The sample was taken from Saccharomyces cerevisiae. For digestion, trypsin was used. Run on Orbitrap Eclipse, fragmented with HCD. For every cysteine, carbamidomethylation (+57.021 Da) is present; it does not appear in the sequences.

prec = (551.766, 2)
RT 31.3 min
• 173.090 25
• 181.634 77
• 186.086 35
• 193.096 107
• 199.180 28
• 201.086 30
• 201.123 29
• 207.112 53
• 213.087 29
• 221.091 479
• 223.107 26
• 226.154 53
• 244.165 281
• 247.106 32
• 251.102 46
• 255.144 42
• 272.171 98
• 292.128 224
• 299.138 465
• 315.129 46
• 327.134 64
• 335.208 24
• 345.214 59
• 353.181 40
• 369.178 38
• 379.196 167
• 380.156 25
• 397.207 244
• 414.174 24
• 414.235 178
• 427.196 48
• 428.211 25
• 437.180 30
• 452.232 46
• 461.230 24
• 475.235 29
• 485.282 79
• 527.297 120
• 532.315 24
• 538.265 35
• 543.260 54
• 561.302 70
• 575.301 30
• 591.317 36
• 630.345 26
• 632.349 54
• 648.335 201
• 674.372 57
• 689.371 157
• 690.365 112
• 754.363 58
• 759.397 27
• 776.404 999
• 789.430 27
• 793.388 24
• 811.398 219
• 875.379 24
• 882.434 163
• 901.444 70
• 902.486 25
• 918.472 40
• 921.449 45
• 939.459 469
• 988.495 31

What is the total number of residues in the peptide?
9 amino acid residues.

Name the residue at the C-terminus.
R, that is, arginine.

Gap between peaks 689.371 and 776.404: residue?
A difference of 87.033 is observed; it matches serine (S), residue mass 87.032.

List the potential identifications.
YYSGFNVPR (prob. 99%)

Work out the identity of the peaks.
776.404 → y7
939.459 → y8
299.138 → a2
292.128 → internal SGF
689.371 → y6
272.171 → y2
485.282 → y4
327.134 → b2
632.349 → y5
543.260 → prec-NH3++
921.449 → y8-H2O
255.144 → y2-NH3
461.230 → y8-H2O++

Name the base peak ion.
The signal at m/z 776.404 corresponds to y7, namely the last 7 residues (SGFNVPR), charge 1+.

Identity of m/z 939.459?
mz=939.459; ion=y8; description=the last 8 residues (YSGFNVPR), charge 1+

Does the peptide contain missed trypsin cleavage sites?
No, none.